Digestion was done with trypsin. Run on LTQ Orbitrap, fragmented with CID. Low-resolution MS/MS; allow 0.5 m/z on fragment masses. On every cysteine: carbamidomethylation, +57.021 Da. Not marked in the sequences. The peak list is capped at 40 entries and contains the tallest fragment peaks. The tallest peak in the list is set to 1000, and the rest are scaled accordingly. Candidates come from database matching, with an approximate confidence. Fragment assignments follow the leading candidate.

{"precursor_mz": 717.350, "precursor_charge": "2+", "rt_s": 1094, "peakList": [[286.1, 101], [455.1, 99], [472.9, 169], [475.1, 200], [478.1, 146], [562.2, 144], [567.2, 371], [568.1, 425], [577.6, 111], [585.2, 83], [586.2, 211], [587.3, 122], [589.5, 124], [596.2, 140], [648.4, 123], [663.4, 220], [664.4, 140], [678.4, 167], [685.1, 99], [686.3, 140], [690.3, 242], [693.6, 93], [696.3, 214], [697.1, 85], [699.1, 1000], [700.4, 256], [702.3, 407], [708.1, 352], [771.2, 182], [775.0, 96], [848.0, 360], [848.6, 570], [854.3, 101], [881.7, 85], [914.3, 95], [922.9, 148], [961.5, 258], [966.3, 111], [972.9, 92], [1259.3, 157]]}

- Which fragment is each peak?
  286.1,y2-H2O
455.1,b4-H2O
475.1,y4
562.2,y5
568.1,b5-H2O
586.2,b5
596.2,y11++
663.4,y6
686.3,a6
696.3,b6-H2O
697.1,b6-H2O M+1
708.1,parent-H2O++
771.2,b7
848.6,y8
854.3,b8-H2O
961.5,y9

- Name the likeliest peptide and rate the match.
  ELTELQGTSGNER
Confidence: 0.99

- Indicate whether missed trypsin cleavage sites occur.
  Zero missed sites.

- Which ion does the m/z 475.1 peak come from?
  What appears at m/z 475.1 is y4, namely the last 4 residues (GNER), charge 1+.